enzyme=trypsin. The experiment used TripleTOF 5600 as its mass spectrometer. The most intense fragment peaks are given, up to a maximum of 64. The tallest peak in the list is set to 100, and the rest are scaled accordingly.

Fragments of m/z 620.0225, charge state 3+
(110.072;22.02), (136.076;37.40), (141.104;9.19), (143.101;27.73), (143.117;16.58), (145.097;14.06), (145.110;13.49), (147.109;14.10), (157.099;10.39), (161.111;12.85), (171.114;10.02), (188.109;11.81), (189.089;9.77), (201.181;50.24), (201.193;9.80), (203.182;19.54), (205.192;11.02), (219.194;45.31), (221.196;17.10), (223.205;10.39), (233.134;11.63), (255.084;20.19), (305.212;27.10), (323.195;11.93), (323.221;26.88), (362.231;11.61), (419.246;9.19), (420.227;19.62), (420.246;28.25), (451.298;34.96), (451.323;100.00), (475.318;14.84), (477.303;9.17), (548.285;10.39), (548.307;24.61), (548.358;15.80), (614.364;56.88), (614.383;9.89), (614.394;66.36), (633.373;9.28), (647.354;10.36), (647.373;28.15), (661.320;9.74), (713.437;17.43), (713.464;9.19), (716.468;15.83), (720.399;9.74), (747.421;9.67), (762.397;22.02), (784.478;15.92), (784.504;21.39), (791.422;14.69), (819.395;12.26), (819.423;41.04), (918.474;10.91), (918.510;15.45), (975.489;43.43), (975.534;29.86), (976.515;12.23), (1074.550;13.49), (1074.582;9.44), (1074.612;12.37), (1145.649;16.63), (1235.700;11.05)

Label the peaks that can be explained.
mz,ion
451.323,y1
614.383,y2
713.437,y3
784.478,y4
420.246,b1
548.307,b2
647.373,b3
762.397,b4
819.423,b5
918.474,b6
975.489,b7
1074.582,b8
791.422,a5
136.076,Y immonium
305.212,tag ion

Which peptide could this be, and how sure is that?
(itraq8)-DQVN(deam)GVGVAVYK(itraq8)
Reliability: very strong, 99%

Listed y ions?
y1, y2, y3 and y4.

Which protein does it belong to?
Methyltransferase (Ahy_A10g048378, A0A445B4Z9), residues 512 to 523.

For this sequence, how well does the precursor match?
The calculated value is m/z 620.0225, and the resulting error is 0.0 ppm.

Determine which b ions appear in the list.
b1, b2, b3, b4, b5, b6, b7 and b8.